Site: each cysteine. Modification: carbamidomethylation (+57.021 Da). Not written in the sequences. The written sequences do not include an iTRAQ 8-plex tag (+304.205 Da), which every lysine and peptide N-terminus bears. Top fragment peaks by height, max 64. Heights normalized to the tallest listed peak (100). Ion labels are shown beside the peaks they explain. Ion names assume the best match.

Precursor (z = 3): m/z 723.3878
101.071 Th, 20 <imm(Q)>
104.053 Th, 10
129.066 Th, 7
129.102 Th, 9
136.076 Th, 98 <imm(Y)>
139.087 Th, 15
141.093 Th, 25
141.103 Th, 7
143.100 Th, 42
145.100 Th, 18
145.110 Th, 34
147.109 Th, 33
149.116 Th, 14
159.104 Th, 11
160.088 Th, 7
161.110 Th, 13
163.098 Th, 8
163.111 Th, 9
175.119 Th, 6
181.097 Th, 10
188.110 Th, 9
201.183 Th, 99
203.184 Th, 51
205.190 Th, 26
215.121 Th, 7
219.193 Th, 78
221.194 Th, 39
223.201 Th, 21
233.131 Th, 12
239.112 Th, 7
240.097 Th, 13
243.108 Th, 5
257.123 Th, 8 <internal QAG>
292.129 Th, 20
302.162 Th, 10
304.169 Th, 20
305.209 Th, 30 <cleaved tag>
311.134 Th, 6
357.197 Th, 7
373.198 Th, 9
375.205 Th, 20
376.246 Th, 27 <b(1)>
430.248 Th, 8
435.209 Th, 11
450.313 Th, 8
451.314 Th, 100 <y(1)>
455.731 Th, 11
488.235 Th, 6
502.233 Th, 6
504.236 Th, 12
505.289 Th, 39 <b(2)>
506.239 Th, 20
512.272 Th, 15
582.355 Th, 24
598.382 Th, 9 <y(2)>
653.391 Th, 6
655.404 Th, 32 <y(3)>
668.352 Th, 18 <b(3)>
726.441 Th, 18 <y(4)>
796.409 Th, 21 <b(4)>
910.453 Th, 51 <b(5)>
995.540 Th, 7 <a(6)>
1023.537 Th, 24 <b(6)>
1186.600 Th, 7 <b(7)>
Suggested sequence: AEYQNLYQQAGFK
Match probability: 0.99
Formula: C85[13C]14H150N24[15N]2O28 | Calculated mass: 2167.1523 Da | Explained intensity: 37% | Bond coverage: 11 of 12 | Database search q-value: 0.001 | Source protein: Putative methyltransferase (MAE_59960, B0JJW4) | Species: Microcystis aeruginosa | Measured neutral mass: 2167.142 Da | Residues the ladder does not order: none

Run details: Sample source (organism): Microcystis aeruginosa. Sample conditions: strain: FACHB-905; material: cells; medium: BG-11 with varied phosphorus; time: 7 days; mixed conditions: phosphorus 5.4 mg/L (2 replicates), 0.054 mg/L (3 replicates), 0 mg/L (3 replicates); fraction: SCX fraction 6. Protease for the digest: trypsin. Setup: Q Exactive HF, HCD.